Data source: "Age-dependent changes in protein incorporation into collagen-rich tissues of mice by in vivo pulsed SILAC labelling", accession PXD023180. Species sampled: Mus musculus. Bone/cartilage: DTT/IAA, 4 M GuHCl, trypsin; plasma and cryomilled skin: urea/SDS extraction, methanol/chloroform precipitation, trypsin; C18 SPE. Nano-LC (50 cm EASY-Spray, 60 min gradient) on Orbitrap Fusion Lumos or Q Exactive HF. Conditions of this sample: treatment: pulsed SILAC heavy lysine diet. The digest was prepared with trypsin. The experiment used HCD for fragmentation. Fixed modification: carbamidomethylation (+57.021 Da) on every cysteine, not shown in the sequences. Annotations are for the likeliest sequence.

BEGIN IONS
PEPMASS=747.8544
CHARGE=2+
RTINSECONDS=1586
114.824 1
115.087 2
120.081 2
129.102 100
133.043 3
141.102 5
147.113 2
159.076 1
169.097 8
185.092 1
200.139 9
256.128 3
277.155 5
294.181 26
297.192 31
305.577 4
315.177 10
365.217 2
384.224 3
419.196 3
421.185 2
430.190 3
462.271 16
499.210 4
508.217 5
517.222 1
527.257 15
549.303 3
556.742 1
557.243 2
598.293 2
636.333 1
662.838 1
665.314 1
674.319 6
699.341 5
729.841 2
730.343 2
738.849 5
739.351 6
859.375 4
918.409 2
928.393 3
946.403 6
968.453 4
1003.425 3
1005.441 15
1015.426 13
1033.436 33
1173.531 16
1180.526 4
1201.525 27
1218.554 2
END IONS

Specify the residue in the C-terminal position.
F, phenylalanine.

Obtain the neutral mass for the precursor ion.
The m/z less the proton mass (1.00728), all multiplied by 2, is 1493.694 Da.

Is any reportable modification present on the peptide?
No, there is none to report.

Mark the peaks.
1033.44: b10
297.19: int PAK
1201.53: b12
294.18: y2
1173.53: a12
462.27: y4
1005.44: a10
527.26: b5
1015.43: b10-H2O
315.18: b3
200.14: int AK
169.10: int PA
946.40: b9
739.35: precursor-H2O++ 13C
277.16: y2-NH3
699.34: b7
738.85: precursor-H2O++
141.10: int PA-CO
508.22: b10-H2O++
968.45: y9
1180.53: y11
859.38: b8
256.13: int SPA
928.39: b9-H2O
133.04: imm C(cam)
384.22: int SPAK
430.19: b8++
549.30: y5
421.19: b8-H2O++
918.41: a9
598.29: b6
120.08: imm F
365.22: y3
185.09: int SP
556.74: b11-H2O++
159.08: b2
665.31: b13++
517.22: b10++
636.33: y6

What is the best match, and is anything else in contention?
1. ASRPDATCSSPAKF (99%)

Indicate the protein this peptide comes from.
Chondroadherin (Chad, O55226), residues 318 to 331.

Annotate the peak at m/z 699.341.
m/z 699.341 is due to b7, that is, the first 7 residues (ASRPDAT), charge 1+.

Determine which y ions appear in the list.
y2, y3, y4, y5, y6, y9 and y11.